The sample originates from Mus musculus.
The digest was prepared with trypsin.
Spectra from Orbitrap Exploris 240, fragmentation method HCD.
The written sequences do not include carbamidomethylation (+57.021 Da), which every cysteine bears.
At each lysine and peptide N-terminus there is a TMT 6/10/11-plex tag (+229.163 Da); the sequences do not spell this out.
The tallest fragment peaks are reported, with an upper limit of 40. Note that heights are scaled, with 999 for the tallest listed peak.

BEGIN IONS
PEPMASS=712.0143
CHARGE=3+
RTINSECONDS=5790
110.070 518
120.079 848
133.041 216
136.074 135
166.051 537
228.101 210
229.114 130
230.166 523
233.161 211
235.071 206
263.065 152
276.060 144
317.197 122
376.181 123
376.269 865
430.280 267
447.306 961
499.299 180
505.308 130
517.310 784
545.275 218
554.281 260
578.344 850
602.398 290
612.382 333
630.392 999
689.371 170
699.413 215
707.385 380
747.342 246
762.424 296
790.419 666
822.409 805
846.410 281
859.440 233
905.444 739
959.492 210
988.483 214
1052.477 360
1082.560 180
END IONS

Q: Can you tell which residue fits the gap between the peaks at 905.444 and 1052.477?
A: The separation is 147.033, consistent with methionine (M) with oxidation at residue mass 147.035.

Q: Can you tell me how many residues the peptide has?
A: The peptide has 14 residues.

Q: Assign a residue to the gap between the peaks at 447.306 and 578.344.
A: Spacing 131.038 -> methionine (M), residue mass 131.040.

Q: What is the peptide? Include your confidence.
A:
  SLSLCN[Deamidated]M[Oxidation]FLDEMAK | confident

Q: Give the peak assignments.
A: {"y1": 376.269, "y2": 447.306, "y3": 578.344, "y4": 707.385, "y5": 822.409, "y7": 1082.560, "b1": 317.197, "b2": 430.280, "b3": 517.310, "b4": 630.392, "b5": 790.419, "b6": 905.444, "b7": 1052.477, "y4-H2O": 689.371, "b3-H2O": 499.299, "b4-H2O": 612.382, "b7-CH4SO": 988.483, "a4": 602.398, "a5": 762.424, "int. LD": 229.114, "int. N[Deamidated]M[Oxidation]-CO": 235.071, "int. N[Deamidated]M[Oxidation]": 263.065, "int. CN[Deamidated]": 276.060, "int. FLD": 376.181, "imm(F)": 120.079, "imm(C(cam))": 133.041, "whole tag": 230.166}

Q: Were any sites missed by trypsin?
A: No, none.